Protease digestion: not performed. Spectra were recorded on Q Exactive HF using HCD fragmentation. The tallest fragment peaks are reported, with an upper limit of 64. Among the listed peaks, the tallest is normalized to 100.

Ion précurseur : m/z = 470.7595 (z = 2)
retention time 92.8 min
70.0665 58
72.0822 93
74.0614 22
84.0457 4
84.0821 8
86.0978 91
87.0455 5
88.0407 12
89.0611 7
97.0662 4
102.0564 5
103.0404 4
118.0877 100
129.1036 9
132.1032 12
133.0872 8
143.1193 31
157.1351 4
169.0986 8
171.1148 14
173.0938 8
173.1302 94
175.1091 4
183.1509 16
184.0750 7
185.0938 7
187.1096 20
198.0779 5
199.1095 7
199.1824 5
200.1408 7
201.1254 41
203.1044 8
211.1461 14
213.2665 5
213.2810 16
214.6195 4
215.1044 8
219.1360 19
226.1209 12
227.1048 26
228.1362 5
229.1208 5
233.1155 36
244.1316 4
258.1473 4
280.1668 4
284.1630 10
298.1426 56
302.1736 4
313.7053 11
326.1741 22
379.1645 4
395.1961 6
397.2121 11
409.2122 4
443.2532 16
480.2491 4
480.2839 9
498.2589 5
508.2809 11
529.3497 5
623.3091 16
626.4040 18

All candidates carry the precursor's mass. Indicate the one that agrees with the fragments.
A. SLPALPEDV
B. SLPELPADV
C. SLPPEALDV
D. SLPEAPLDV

Option D.

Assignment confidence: firm, 99%
Marked peaks: 118.09 [y1], 233.12 [y2], 443.25 [y4], 201.13 [b2], 498.26 [b5], 215.10 [y2-H2O], 280.17 [b3-H2O], 409.21 [b4-H2O], 480.25 [b5-H2O], 173.13 [a2], 169.10 [internal AP], 183.15 [internal LP-CO], 199.11 [internal PE-CO], 211.15 [internal LP], 227.10 [internal PE], 229.12 [internal LD], 298.14 [internal PEA], 326.17 [internal PLD], 395.20 [internal PEAP], 397.21 [internal APLD], 508.28 [internal PEAPL], 623.31 [internal PEAPLD], 70.07 [Imm-P], 72.08 [Imm-V], 84.05 [Imm-E-H2O], 86.10 [Imm-L/I], 88.04 [Imm-D], 102.06 [Imm-E]